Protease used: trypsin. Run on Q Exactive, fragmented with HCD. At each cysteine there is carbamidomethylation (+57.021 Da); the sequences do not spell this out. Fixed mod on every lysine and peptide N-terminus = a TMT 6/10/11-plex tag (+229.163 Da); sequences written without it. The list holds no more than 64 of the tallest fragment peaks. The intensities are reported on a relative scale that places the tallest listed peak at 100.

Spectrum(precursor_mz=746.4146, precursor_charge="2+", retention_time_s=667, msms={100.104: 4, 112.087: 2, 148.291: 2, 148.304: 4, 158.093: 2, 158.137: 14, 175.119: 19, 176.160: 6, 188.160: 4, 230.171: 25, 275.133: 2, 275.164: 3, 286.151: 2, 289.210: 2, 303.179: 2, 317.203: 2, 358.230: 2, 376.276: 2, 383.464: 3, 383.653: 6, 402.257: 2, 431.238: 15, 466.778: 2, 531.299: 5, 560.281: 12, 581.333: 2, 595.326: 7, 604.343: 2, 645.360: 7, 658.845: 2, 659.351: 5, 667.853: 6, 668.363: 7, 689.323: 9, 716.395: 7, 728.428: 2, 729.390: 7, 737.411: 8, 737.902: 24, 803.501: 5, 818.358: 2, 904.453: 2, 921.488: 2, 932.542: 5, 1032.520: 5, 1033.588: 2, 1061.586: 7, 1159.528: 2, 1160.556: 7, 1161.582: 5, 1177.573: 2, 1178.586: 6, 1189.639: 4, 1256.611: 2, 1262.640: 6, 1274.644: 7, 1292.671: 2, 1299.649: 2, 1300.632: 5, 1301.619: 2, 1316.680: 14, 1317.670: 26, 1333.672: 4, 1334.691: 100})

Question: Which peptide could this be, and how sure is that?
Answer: SKEEEQQR 99%

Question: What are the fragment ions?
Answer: 112.087 -> imm R-NH3 | 158.093 -> y1-NH3 | 175.119 -> y1 | 230.171 -> intact tag | 286.151 -> y2-NH3 | 289.210 -> a1 | 303.179 -> y2 | 317.203 -> b1 | 431.238 -> y3 | 466.778 -> b4^2 | 531.299 -> b5^2 | 560.281 -> y4 | 595.326 -> b6^2 | 659.351 -> b7^2 | 689.323 -> y5 | 737.411 -> p-H2O^2 | 737.902 -> p-NH3^2 | 803.501 -> b3 | 818.358 -> y6 | 932.542 -> b4 | 1033.588 -> a5 | 1061.586 -> b5 | 1189.639 -> b6

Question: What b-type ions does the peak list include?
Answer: b1, b3, b4, b5, b6 and b7.